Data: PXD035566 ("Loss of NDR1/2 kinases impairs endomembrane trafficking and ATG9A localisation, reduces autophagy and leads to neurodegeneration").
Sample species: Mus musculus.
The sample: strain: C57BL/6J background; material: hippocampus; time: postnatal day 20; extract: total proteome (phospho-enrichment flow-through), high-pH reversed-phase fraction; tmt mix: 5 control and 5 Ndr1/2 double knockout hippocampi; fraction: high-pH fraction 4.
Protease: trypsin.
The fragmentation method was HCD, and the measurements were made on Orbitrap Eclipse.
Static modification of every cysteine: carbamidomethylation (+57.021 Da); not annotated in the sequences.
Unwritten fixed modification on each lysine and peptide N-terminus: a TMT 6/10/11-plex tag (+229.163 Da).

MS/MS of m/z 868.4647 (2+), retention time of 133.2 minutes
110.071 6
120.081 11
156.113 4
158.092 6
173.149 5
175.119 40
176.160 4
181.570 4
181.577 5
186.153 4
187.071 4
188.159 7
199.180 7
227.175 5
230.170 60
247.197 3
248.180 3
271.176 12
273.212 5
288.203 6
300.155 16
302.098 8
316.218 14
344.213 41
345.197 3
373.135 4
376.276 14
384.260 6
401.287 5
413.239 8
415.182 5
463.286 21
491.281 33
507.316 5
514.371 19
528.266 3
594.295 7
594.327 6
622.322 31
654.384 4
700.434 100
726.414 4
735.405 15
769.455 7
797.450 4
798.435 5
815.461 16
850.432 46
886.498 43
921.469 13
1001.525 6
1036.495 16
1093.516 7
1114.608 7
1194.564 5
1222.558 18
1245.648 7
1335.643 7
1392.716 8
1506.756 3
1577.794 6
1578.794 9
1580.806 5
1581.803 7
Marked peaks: 175.119 (y1+ +R), 288.203 (y2+ +I), 401.287 (y3+ +L), 514.371 (y4+ +L), 700.434 (y6+ +GE), 815.461 (y7+ +N[+0.9840]), 886.498 (y8+ +A), 1001.525 (y9+ +D), 1114.608 (y10+ +L), 1245.648 (y11+ +M), 1392.716 (y12+ +F), 344.213 (b1+ +N), 491.281 (b2+ +F), 622.322 (b3+ +M), 735.405 (b4+ +L), 850.432 (b5+ +D), 921.469 (b6+ +A), 1036.495 (b7+ +N[+0.9840]), 1093.516 (b8+ +G), 1222.558 (b9+ +E), 1335.643 (b10+ +L), 158.092 (y1-NH3+), 271.176 (y2-NH3+), 384.260 (y3-NH3+), 797.450 (y7-H2O+), 798.435 (y7-NH3+), 316.218 (a1+), 463.286 (a2+), 594.327 (a3+), 1194.564 (a9+), 187.071 (internal-DA), 199.180 (internal-LL-CO), 227.175 (internal-LL), 300.155 (internal-LDA), 302.098 (internal-DAN[+0.9840]), 373.135 (internal-AN[+0.9840]GE), 413.239 (internal-GELL), 415.182 (internal-LDAN[+0.9840]), 120.081 (Imm-F), 230.170 (cleaved tag)
Likeliest peptide: NFMLDAN[+0.9840]GELLIR
Estimated probability: 99%
Molecular formula: C74[13C]4H127N18[15N]O23S; Precursor neutral mass: 1734.915 Da; Order not shown by the fragments: none